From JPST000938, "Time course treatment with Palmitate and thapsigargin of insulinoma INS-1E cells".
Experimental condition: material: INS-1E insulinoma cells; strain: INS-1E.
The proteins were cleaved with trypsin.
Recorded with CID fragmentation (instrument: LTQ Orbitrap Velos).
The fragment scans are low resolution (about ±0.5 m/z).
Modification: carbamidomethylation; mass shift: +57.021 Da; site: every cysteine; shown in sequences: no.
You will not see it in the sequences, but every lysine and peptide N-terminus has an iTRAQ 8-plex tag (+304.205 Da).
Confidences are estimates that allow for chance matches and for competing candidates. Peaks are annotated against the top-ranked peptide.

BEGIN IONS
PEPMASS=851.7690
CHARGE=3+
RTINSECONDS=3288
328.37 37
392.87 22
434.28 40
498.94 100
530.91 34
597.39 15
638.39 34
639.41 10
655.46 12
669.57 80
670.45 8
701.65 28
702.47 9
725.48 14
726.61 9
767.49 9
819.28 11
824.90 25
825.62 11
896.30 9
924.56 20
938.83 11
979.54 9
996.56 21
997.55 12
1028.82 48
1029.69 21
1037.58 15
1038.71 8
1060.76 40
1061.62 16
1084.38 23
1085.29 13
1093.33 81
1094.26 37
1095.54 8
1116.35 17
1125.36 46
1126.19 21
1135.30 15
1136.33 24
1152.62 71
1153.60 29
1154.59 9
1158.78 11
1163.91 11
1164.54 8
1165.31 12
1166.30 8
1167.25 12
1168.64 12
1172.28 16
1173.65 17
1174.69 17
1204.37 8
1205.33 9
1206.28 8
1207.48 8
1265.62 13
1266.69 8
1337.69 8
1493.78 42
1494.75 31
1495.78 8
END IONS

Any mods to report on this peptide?
Yes, the peptide is modified: oxidation on M11.

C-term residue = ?
R (arginine).

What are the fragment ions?
655.46 = y5 | 328.37 = y5 2+ | 530.91 = y8 2+ | 1060.76 = y17 2+ | 434.28 = b1 | 597.39 = b2 | 725.48 = b3 | 924.56 = b5 | 1037.58 = b6 | 1152.62 = b7 | 1265.62 = b8 | 1493.78 = b10 | 638.39 = y5-NH3 | 767.49 = y6-NH3 | 392.87 = y6 2+ or y9 3+ | 639.41 = y5-NH3 isotope | 1038.71 = b6 isotope | 1153.60 = b7 isotope | 1266.69 = b8 isotope | 1494.75 = b10 isotope

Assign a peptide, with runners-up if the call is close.
EYQQALDILDM[+15.9949]EEPINRR, 0.99

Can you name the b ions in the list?
b1, b2, b3, b5, b6, b7, b8 and b10.